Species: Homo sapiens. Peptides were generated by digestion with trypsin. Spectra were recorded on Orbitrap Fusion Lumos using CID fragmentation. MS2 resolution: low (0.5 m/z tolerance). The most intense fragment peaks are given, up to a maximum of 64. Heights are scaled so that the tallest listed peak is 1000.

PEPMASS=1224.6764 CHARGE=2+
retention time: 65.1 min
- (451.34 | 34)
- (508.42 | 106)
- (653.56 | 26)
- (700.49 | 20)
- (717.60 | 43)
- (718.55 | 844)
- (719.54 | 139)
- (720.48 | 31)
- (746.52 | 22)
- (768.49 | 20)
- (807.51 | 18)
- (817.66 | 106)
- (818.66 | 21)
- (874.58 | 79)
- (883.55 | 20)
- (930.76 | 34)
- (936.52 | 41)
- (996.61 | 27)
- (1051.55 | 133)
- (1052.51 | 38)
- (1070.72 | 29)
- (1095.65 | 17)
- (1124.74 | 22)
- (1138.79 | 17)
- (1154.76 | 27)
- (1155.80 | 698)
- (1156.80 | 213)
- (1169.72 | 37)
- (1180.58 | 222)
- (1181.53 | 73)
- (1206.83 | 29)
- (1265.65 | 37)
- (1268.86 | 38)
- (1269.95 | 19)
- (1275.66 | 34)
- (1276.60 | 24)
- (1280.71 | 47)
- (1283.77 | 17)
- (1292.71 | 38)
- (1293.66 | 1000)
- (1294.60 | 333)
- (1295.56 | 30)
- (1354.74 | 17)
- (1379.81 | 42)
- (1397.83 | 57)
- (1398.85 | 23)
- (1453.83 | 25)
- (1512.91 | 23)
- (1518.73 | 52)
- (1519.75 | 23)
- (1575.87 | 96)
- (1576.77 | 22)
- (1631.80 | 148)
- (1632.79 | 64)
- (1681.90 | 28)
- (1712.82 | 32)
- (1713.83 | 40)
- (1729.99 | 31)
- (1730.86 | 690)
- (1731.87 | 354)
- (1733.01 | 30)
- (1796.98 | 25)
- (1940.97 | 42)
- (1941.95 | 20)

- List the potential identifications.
  [TMTpro]-ATNESEDEIPQLVPIGK[TMTpro]
Est. probability: 0.99

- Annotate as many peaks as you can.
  [(451.34, "y1"), (508.42, "y2"), (718.55, "y4"), (817.66, "y5"), (930.76, "y6"), (1155.80, "y8"), (1268.86, "y9"), (1397.83, "y10"), (1512.91, "y11"), (720.48, "b4"), (807.51, "b5"), (936.52, "b6"), (1051.55, "b7"), (1180.58, "b8"), (1293.66, "b9"), (1518.73, "b11"), (1631.80, "b12"), (1730.86, "b13"), (1940.97, "b15"), (700.49, "y4-H2O"), (1138.79, "y8-NH3"), (1275.66, "b9-H2O"), (1712.82, "b13-H2O"), (1713.83, "b13-NH3"), (1265.65, "a9"), (719.54, "y4+i"), (818.66, "y5+i"), (1052.51, "b7+i"), (1156.80, "y8+i"), (1181.53, "b8+i"), (1269.95, "y9+i"), (1294.60, "b9+i"), (1398.85, "y10+i"), (1519.75, "b11+i"), (1632.79, "b12+i"), (1731.87, "b13+i"), (1941.95, "b15+i")]